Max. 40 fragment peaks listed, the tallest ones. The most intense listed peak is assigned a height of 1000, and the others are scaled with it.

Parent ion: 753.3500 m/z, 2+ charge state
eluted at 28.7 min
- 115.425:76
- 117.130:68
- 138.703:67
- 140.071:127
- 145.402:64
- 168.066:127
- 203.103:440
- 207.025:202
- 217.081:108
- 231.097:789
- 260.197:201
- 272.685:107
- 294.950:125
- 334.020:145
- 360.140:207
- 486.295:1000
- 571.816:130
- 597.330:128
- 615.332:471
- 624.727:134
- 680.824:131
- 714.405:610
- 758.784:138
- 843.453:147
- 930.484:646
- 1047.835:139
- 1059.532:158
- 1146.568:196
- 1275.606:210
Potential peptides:
- TEESESQ(+0.98)VEPEIK | near certain, 99%
Modifications: deamidation on Q7
Formula: C62H100N14O29
Monoisotopic mass: 1504.6781 Da
Precursor mass error: +4.9 ppm
Intensity explained: 73%
Bond coverage: 9 of 12
Observed mass: 1504.685 Da
Residues whose order the peaks leave open: T1-E2, P10-E11, I12-K13
Matched peaks:
  203.10 a2
  231.10 b2
  260.20 y2
  360.14 b3
  486.30 y4
  597.33 y5-H2O
  615.33 y5
  714.41 y6
  843.45 y7
  930.48 y8
  1059.53 y9
  1146.57 y10
  1275.61 y11

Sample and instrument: Sample origin: Homo sapiens. Proteolytic enzyme: trypsin. Precursors were fragmented using HCD.